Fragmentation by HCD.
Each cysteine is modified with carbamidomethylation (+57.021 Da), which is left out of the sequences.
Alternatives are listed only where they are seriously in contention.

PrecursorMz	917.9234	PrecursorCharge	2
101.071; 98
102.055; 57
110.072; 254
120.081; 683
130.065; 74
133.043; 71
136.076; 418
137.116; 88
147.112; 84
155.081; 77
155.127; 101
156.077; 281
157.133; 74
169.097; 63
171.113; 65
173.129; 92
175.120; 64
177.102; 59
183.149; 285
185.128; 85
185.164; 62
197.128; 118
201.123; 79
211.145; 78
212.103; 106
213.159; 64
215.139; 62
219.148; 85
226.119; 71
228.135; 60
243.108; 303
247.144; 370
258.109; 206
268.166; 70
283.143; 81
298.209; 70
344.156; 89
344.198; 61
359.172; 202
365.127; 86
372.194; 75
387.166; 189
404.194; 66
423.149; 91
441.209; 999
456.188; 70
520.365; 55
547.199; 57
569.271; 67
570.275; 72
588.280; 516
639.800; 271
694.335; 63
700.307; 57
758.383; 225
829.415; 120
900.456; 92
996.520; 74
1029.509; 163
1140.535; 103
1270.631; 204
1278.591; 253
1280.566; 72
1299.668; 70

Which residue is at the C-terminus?
It is histidine (H).

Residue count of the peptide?
Peptide length = 17 residues.

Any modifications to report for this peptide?
No, there is none to report.

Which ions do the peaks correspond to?
y1 (156.077), y2 (243.108), y3 (344.156), y4 (441.209), y5 (588.280), y7 (758.383), y8 (829.415), y9 (900.456), y10 (1029.509), y12 (1270.631), b3 (258.109), y11-17 (1140.535), b4-18 (387.166), b5-18 (547.199), a1 (102.055), internal GL (171.113), internal GFC (365.127), imm Q (101.071), imm H (110.072), imm F (120.081), imm C(cam) (133.043)

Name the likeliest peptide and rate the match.
EAGFCIQEAAGLFPTSH [0.99]